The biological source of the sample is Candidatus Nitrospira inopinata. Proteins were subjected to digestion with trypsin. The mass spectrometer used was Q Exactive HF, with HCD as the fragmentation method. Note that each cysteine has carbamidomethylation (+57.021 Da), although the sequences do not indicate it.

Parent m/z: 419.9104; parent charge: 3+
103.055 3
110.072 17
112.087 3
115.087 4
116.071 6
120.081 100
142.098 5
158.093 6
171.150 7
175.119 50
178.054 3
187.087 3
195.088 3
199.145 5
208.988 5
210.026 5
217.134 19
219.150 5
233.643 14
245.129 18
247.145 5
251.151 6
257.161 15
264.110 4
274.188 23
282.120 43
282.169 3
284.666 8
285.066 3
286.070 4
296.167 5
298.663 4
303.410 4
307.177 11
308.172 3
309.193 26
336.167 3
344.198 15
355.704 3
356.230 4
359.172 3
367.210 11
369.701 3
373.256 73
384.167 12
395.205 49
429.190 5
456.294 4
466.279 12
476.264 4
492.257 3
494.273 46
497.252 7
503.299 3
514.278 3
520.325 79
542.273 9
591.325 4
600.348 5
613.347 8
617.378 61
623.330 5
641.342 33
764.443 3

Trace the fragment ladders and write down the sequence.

A precursor at m/z 419.9104 with charge 3+ means a neutral mass of 1256.709 Da.

y ladder, read from the C-terminal end, beginning with water plus a proton (19.018):
y1 175.119: +156.101 = R
y2 274.188: +99.069 = V
y3 373.256: +99.068 = V
y4 520.325: +147.069 = F
y5 617.378: +97.053 = P
y6 764.443: +147.065 = F
Interval from the last y ion to the full peptide (MH+): 493.27 = an unread stretch

b series, reading in from the N-terminus, initial value a proton (1.007):
b(n) 282.120: +281.113 = an unread stretch
b(n) 395.205: +113.085 = L/I
b(n) 494.273: +99.068 = V
b(n) 641.342: +147.069 = F

The steps fix <281.113>LVFPFVVR, where a mass stands for residues that they leave open. I and L are not distinguished.

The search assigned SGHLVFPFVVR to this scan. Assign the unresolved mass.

The gap of 281.113 is SGH, calculated 281.112.
Peptide mass: 1256.703 Da (calculated).

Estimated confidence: 99%
Peak annotations: 110.07 immonium H | 112.09 immonium R-17 | 120.08 immonium F | 158.09 y1-17 | 171.15 int(VV-28) | 175.12 y1 | 195.09 int(GH) | 199.15 int(VV) | 217.13 int(FP-28) | 219.15 int(VF-28) | 245.13 int(FP) | 247.15 int(VF) | 251.15 int(HL) | 257.16 y2-17 | 264.11 b3-18 | 274.19 y2 | 282.12 b3 | 308.17 int(GHL) | 309.19 y5^2+ | 344.20 int(VFP) | 356.23 y3-17 | 367.21 a4 | 369.70 b7^2+ | 373.26 y3 | 395.21 b4 | 466.28 a5 | 476.26 b5-18 | 494.27 b5 | 503.30 y4-17 | 520.33 y4 | 600.35 y5-17 | 613.35 a6 | 617.38 y5 | 623.33 b6-18 | 641.34 b6 | 764.44 y6